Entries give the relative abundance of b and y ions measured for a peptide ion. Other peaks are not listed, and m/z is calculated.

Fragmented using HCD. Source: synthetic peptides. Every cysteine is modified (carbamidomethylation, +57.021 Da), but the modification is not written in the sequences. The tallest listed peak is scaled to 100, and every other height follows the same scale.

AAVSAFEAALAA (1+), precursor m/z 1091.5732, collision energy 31
143.081[4] [b2]
242.150[11] [b3]
329.182[22] [b4]
400.219[34] [b5]
547.287[31] [b6]
676.330[60] [b7]
747.367[100] [b8]
818.404[88] [b9]
931.488[14] [b10]

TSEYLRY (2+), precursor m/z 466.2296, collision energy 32
182.081[31] [y1]
189.087[35] [b2]
318.130[2] [b3]
338.182[18] [y2]
451.266[40] [y3]
614.330[91] [y4]
743.372[100] [y5]
750.378[3] [b6]
830.404[65] [y6]

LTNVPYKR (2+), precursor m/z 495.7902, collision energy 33
175.119[49] [y1]
215.139[9] [b2]
329.182[10] [b3]
428.250[2] [b4]
439.248[12] [y7^2+]
563.330[100] [y4]
662.398[15] [y5]
776.441[43] [y6]
877.489[14] [y7]

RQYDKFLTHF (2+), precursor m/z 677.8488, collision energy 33
166.086[7] [y1]
303.145[83] [y2]
404.193[22] [y3]
517.277[9] [y4]
563.257[44] [b4]
595.309[100] [b9^2+]
664.345[5] [y5]
691.352[10] [b5]
792.440[7] [y6]
838.421[9] [b6]
951.505[26] [b7]
1052.552[27] [b8]

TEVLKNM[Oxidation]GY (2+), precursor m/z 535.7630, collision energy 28
182.081[7] [y1]
231.098[100] [b2]
239.103[7] [y2]
330.166[26] [b3]
386.138[2] [y3]
416.715[1] [b7^2+]
420.718[8] [y7^2+]
443.250[3] [b4]
445.226[2] [b8^2+]
500.181[8] [y4]
628.276[33] [y5]
685.388[1] [b6]
741.360[52] [y6]
832.423[4] [b7]
840.428[72] [y7]
889.445[3] [b8]
969.471[3] [y8]

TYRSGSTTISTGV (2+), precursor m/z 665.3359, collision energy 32
118.086[14] [y1]
175.108[62] [y2]
265.118[3] [b2]
276.155[43] [y3]
363.187[38] [y4]
421.219[12] [b3]
427.704[11] [b8^2+]
476.271[12] [y5]
484.246[5] [b9^2+]
527.762[15] [b10^2+]
565.273[4] [b5]
652.305[9] [b6]
753.353[20] [b7]
854.400[100] [b8]
967.484[92] [b9]
1054.516[63] [b10]
1065.553[5] [y11]
1155.564[13] [b11]
1212.585[10] [b12]

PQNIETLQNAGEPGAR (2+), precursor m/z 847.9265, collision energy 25
226.119[45] [b2]
340.162[27] [b3]
400.230[100] [y4]
453.246[36] [b4]
582.288[27] [b5]
586.294[27] [y6]
657.331[18] [y7]
683.336[9] [b6]
771.374[27] [y8]
796.420[9] [b7]
899.433[45] [y9]
1012.517[18] [y10]
1113.565[36] [y11]
1242.607[45] [y12]
1295.623[27] [b12]
1469.734[18] [y14]

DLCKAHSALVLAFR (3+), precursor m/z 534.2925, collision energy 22
229.118[17] [b2]
363.174[17] [b6^2+]
393.224[50] [y3]
406.690[33] [b7^2+]
442.208[50] [b8^2+]
498.750[83] [b9^2+]
506.309[100] [y4]
548.284[67] [b10^2+]
605.377[67] [y5]
686.880[67] [y12^2+]
718.461[50] [y6]
789.498[17] [y7]